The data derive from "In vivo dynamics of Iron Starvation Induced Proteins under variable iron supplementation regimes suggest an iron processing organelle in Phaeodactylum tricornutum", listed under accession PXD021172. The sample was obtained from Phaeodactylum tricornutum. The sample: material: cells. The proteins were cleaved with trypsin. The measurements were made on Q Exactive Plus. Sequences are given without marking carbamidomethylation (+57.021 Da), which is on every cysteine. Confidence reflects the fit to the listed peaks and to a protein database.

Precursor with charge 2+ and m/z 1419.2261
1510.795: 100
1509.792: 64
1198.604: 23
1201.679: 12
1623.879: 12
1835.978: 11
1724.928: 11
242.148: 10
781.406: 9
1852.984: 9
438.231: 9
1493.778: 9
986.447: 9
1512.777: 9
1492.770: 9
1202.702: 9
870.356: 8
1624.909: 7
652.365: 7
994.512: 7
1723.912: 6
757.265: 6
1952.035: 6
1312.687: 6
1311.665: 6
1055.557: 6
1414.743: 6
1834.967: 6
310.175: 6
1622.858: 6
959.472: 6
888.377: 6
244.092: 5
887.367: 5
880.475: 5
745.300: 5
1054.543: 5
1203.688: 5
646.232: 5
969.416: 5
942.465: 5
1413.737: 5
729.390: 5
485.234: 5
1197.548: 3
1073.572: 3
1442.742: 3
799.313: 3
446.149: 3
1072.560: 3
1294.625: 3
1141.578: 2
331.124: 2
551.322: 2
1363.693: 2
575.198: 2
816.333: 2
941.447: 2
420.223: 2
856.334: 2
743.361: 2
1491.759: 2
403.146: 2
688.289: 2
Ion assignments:
mz,ion
310.175,y_2 +YK
438.231,y_3 +Q
551.322,y_4 +L
652.365,y_5 +T
781.406,y_6 +E
880.475,y_7 +V
994.512,y_8 +N
1141.578,y_9 +F
1198.604,y_10 +G
1311.665,y_11 +I
1509.792,y_13 +PT
1622.858,y_14 +I
1723.912,y_15 +T
242.148,b_2 +LQ
485.234,b_4 +NE
816.333,b_7 +SDE
887.367,b_8 +A
986.447,b_9 +V
420.223,y_3-H2O
1491.759,y_13-H2O
1492.770,y_13-NH3
1834.967,y_16-NH3
799.313,b_7-NH3
870.356,b_8-NH3
969.416,b_9-NH3
1197.548,b_11-H2O
244.092,NE internal
331.124,NES internal
403.146,SDEA internal
446.149,NESD internal
888.377,b_8 iso1
1493.778,y_13-NH3 iso1
1510.795,y_13 iso1
1724.928,y_15 iso1
1835.978,y_16-NH3 iso1
Plausible peptides: {"LQNESDEAVQTIPTIGFNVETLQYK": "probable"}
PTMs: none
Elemental formula: C125H197N31O44
Monoisotopic mass: 2836.4131 Da
Bond coverage: 18 of 24
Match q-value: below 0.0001
Residues whose order the peaks leave open: L1-Q2, N3-E4, S5-E7, P13-T14, Y24-K25